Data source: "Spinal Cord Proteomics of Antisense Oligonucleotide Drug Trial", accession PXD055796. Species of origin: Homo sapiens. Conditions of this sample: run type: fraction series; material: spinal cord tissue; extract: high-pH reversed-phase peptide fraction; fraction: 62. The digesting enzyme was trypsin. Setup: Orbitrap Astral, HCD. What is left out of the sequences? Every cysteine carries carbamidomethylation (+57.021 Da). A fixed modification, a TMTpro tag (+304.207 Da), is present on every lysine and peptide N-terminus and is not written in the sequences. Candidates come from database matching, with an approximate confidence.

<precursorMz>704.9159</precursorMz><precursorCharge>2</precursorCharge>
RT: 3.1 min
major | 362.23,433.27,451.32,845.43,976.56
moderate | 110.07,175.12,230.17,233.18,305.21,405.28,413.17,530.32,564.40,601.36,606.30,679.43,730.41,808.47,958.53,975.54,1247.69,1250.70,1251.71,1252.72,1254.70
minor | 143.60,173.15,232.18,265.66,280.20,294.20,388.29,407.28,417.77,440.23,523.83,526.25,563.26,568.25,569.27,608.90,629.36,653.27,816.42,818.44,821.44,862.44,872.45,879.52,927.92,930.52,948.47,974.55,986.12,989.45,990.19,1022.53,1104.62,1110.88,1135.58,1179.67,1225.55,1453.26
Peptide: GAPAEDIK
Probability: 99%
Monoisotopic mass: 1407.8219 Da
Error: -3.3 ppm
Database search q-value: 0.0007
Neutral mass: 1407.817 Da
Cleavage: one end was not made by the enzyme
Fragment annotation: [(433.27, "b2"), (845.43, "b6"), (976.56, "y6"), (451.32, "y1"), (362.23, "b1"), (564.40, "y2"), (405.28, "a2"), (305.21, "intact tag"), (679.43, "y3"), (413.17, "int PAED"), (730.41, "b5"), (601.36, "b4"), (530.32, "b3"), (808.47, "y4"), (879.52, "y5")]